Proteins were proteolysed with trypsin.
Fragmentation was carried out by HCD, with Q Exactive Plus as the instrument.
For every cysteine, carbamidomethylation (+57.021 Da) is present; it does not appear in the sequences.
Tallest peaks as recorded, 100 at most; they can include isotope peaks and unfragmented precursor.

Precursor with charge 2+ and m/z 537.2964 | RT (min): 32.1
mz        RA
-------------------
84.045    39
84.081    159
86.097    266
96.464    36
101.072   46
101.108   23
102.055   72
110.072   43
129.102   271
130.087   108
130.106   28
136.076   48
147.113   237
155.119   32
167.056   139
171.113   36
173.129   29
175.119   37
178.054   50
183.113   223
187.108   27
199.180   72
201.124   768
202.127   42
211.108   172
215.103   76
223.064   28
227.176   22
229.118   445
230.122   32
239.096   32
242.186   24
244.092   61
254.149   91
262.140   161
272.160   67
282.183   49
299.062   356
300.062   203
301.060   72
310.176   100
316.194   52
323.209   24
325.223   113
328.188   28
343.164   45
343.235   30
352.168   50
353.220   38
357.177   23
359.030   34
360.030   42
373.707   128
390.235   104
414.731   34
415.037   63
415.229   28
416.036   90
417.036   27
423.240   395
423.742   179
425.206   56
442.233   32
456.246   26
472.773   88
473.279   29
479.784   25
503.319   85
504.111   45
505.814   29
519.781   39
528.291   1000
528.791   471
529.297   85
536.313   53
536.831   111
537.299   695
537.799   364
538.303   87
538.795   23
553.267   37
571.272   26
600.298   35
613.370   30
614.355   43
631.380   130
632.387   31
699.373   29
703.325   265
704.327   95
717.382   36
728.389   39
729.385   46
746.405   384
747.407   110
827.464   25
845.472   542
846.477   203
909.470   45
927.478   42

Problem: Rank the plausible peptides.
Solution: EVVDQLKDK
Posterior probability: 0.99

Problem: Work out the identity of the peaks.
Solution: 147.11: y1 | 262.14: y2 | 390.24: y3 | 503.32: y4 | 631.38: y5 | 316.19: y5(2+) | 746.41: y6 | 373.71: y6(2+) | 845.47: y7 | 423.24: y7(2+) | 472.77: y8(2+) | 229.12: b2 | 328.19: b3 | 571.27: b5 | 927.48: b8 | 129.10: y1-18 | 130.09: y1-17 | 613.37: y5-18 | 614.36: y5-17 | 728.39: y6-18 | 729.39: y6-17 | 827.46: y7-18 | 414.73: y7-17(2+) | 211.11: b2-18 | 310.18: b3-18 | 425.21: b4-18 | 553.27: b5-18 | 909.47: b8-18 | 102.06: a1 | 201.12: a2 | 528.29: precursor-18(2+) | 537.30: precursor(2+) | 187.11: int. VD-28 | 215.10: int. VD | 242.19: int. LK | 244.09: int. DQ | 343.16: int. VDQ | 357.18: int. DQL | 442.23: int. VVDQ | 456.25: int. VDQL | 84.05: Imm-E-18 | 84.08: Imm-K-17 | 86.10: Imm-L/I | 101.07: Imm-Q | 101.11: Imm-K | 130.11: y1-18 13C | 202.13: a2 13C | 230.12: b2 13C | 415.23: y7-17(2+) 13C | 423.74: y7(2+) 13C | 473.28: y8(2+) 13C | 528.79: precursor-18(2+) 13C | 529.30: precursor-18(2+) 13C2 | 537.80: precursor(2+) 13C | 538.30: precursor(2+) 13C2 | 632.39: y5 13C | 747.41: y6 13C | 846.48: y7 13C

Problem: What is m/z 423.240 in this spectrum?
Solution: The signal at m/z 423.240 corresponds to y7(2+), namely the last 7 residues (VDQLKDK), charge 2+.

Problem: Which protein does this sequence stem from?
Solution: arginine kinase (L3Y34_012337, A0AAE9FFV1, Caenorhabditis briggsae), residues 53 to 61 (not unique: other genes encoding it, 2).